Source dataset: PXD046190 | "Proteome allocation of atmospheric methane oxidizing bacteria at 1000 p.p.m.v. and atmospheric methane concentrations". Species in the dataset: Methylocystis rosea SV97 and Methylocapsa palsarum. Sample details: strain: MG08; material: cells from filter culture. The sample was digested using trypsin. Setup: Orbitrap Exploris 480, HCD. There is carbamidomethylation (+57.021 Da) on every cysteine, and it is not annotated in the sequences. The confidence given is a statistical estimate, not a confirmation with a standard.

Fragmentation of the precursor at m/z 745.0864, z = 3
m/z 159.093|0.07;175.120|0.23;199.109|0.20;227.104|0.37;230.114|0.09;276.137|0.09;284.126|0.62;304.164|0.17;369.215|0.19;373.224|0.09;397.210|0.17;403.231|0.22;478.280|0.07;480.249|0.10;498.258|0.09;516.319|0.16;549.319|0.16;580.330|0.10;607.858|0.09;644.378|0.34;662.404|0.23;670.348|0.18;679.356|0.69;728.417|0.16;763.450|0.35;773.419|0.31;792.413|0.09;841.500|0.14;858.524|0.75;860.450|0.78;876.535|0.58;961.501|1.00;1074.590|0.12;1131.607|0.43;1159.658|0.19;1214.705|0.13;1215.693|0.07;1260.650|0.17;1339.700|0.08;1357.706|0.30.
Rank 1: QLLHAVTIPEGLTSQ[Deamidated]QIVER - fairly confident, 85%; else something else - doubtful, 15%
PTMs: deamidation on Q15
Monoisotopic mass: 2232.2114 Da
Precursor error: +11.6 ppm
Matched intensity: 86%
Bonds covered: 14 of 19
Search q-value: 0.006
Taxon: Methylocapsa palsarum
Order taken from the database: Q1-V6
Peaks accounted for: 175.120 -> y1 | 304.164 -> y2 | 403.231 -> y3 | 516.319 -> y4 | 644.378 -> y5 | 773.419 -> y6 | 860.450 -> y7 | 961.501 -> y8 | 1074.590 -> y9 | 1131.607 -> y10 | 1260.650 -> y11 | 1357.706 -> y12 | 679.356 -> y12++ | 662.404 -> b6 | 763.450 -> b7 | 876.535 -> b8 | 1159.658 -> b11 | 580.330 -> b11++ | 1339.700 -> y12-H2O | 670.348 -> y12-H2O++ | 373.224 -> b7-H2O++ | 858.524 -> b8-H2O | 199.109 -> internal PE-CO | 227.104 -> internal PE | 284.126 -> internal PEG | 397.210 -> internal IPEG | 498.258 -> internal PEGLT